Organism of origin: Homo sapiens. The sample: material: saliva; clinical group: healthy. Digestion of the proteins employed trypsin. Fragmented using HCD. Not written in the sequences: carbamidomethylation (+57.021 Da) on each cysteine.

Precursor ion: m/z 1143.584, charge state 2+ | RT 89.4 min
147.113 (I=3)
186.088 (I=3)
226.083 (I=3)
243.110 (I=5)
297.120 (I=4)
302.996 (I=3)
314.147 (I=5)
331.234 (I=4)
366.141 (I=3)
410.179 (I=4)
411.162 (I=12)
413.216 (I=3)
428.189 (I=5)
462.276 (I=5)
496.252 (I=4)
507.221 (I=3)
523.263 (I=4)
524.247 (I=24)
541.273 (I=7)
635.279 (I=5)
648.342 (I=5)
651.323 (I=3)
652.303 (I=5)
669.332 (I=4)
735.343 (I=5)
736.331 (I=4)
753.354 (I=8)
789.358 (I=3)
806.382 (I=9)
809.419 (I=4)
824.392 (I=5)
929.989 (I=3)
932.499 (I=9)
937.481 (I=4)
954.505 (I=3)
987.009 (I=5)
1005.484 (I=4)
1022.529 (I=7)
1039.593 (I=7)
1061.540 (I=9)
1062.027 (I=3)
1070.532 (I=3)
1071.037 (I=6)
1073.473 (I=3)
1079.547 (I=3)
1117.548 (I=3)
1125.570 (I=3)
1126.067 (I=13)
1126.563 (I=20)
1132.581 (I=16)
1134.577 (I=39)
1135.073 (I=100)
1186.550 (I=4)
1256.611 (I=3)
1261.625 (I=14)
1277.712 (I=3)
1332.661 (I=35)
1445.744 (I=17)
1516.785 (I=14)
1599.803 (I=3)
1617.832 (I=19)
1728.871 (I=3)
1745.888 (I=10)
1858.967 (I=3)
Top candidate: QNANLQTAIAEAEQRGEMALK - 0.99
Intensity explained: 81%
Bond coverage: 17 of 20
Protein match: Keratin, type II cytoskeletal 2 oral (KRT76, Q01546)
Protein's organism: Homo sapiens
Measured neutral mass: 2285.153 Da
Fragment annotation:
147.113 → y1
331.234 → y3
462.276 → y4
648.342 → y6
932.499 → y8
1061.540 → y9
1132.581 → y10
1261.625 → y11
1332.661 → y12
1445.744 → y13
1516.785 → y14
1617.832 → y15
809.419 → y15^2
1745.888 → y16
1858.967 → y17
929.989 → y17^2
987.009 → y18^2
1022.529 → y19^2
1079.547 → y20^2
243.110 → b2
314.147 → b3
428.189 → b4
541.273 → b5
669.332 → b6
954.505 → b9
1070.532 → b20^2
1728.871 → y16-17
1071.037 → y20-17^2
226.083 → b2-17
297.120 → b3-17
410.179 → b4-18
411.162 → b4-17
523.263 → b5-18
524.247 → b5-17
651.323 → b6-18
652.303 → b6-17
753.354 → b7-17
824.392 → b8-17
937.481 → b9-17
1134.577 → p-18^2
1135.073 → p-17^2
186.088 → internal-NA
413.216 → internal-NANL